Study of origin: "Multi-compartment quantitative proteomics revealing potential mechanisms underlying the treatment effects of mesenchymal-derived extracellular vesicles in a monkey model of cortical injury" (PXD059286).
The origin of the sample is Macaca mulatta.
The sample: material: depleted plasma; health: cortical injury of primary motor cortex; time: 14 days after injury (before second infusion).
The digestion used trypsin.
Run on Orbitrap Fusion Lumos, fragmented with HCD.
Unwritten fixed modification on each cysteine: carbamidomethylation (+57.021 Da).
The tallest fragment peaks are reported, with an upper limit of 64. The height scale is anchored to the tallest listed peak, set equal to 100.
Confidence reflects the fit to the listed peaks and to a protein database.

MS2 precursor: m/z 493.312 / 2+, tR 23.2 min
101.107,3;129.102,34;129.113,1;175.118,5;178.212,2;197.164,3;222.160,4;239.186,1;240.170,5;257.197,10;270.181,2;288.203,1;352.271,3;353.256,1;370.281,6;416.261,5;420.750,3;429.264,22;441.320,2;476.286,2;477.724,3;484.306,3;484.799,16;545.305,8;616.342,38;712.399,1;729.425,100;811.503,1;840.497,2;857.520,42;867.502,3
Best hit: KKLAEQLR - 99%
Explained intensity: 84% | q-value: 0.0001 | Taxon: Macaca mulatta
Ions assigned:
101.107,3 [a1];129.102,34 [?];129.113,1 [R immonium];175.118,5 [y1];178.212,2 [?];197.164,3 [?];222.160,4 [?];239.186,1 [b2-18];240.170,5 [b2-17];257.197,10 [b2];270.181,2 [?];288.203,1 [y2];352.271,3 [b3-18];353.256,1 [b3-17];370.281,6 [b3];416.261,5 [y3];420.750,3 [y7-17(2+)];429.264,22 [y7(2+)];441.320,2 [b4];476.286,2 [?];477.724,3 [?];484.306,3 [prec-18(2+)];484.799,16 [prec-17(2+)];545.305,8 [y4];616.342,38 [y5];712.399,1 [y6-17];729.425,100 [y6];811.503,1 [b7];840.497,2 [y7-17];857.520,42 [y7];867.502,3 [?]